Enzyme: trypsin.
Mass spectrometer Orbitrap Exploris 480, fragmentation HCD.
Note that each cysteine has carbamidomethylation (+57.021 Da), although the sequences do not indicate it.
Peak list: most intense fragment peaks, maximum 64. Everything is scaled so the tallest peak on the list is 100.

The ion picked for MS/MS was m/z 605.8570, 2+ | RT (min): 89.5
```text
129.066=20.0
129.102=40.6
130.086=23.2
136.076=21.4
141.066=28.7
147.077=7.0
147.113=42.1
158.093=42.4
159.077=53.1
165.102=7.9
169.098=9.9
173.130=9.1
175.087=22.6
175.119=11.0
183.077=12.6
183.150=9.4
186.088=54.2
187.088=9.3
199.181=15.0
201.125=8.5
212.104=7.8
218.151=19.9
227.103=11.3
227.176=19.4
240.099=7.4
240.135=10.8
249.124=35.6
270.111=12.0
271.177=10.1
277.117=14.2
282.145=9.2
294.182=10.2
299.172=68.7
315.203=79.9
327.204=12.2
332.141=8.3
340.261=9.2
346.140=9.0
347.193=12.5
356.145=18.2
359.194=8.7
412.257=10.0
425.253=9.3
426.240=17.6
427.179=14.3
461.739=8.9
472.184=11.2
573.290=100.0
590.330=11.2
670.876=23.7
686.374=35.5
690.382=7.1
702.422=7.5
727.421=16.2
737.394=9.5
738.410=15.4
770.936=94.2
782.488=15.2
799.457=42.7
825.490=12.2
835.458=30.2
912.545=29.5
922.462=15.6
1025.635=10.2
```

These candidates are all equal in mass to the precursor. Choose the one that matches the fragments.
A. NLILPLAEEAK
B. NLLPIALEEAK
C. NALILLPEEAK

Answer: C
Ion types: b and y; matched: 3 for A, 3 for B and 11 for C.

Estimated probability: 0.99
Assignments:
y5: 573.29
b3: 299.17
b2: 186.09
y7: 799.46
a2: 158.09
y1: 147.11
y1-H2O: 129.10
y6: 686.37
y8: 912.55
y1-NH3: 130.09
y2: 218.15
int PEE: 356.15
y3: 347.19
y9: 1025.64
a3: 271.18
b4: 412.26
b3-NH3: 282.15
int LIL: 340.26
y2-NH3: 201.13